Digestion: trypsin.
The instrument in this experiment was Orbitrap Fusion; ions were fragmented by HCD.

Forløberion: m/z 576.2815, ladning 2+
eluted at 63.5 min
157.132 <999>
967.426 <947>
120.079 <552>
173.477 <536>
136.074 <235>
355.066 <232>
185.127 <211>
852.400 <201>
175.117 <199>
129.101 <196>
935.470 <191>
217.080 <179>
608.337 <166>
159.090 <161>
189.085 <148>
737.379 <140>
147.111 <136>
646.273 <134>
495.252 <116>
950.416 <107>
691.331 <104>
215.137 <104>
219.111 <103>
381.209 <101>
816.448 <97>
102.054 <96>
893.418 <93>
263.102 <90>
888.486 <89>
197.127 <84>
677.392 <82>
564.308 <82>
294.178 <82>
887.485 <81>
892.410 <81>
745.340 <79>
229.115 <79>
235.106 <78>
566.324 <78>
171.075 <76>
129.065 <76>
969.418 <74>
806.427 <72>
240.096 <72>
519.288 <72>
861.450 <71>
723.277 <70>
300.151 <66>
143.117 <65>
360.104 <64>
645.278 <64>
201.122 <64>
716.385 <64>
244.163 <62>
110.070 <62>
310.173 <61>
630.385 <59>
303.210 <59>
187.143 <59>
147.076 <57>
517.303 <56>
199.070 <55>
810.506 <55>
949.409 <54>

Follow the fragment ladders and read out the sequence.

The 2+ precursor at m/z 576.2815 corresponds to a neutral mass of 1150.548 Da.

y series | from C-terminus | start H2O + H+ (19.018):
y1 147.111: +128.093 = K
y2 294.178: +147.067 = F
y3 381.209: +87.031 = S
y4 495.252: +114.043 = N
y5 608.337: +113.085 = L/I
y6 737.379: +129.042 = E
y7 852.400: +115.021 = D
y8 967.426: +115.026 = D
From the last y ion to the whole peptide (MH+): 184.13 = possibly A + L/I

b series, reading in from the N-terminus, initial value a proton (1.007):
b2 185.127: +184.120 = possibly A + L/I
b3 300.151: +115.024 = D

Reading, N- to C-terminus: {184.120}DDELNSFK (unresolved stretches are given as masses). L is written for L/I.

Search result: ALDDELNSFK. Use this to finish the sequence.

Gap 184.120 -> AL (184.121)
Calculated mass 1150.551 Da; observed 1150.548 Da.

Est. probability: 99%
Assignments:
y1 +K 147.111
y2 +F 294.178
y3 +S 381.209
y4 +N 495.252
y5 +L 608.337
y6 +E 737.379
y7 +D 852.400
y8 +D 967.426
b2 +AL 185.127
b3 +D 300.151
y1-H2O 129.101
y8-H2O 949.409
a2 157.132
internal-LD-CO 201.122
internal-LD 229.115
internal-SF 235.106
imm(E) 102.054
imm(F) 120.079
Probably mixed in: FDAGELITQR/2 at m/z 575.30, with y1 175.117, b2 263.102, y4 517.303, y5 630.385, y7 816.448, y8 887.485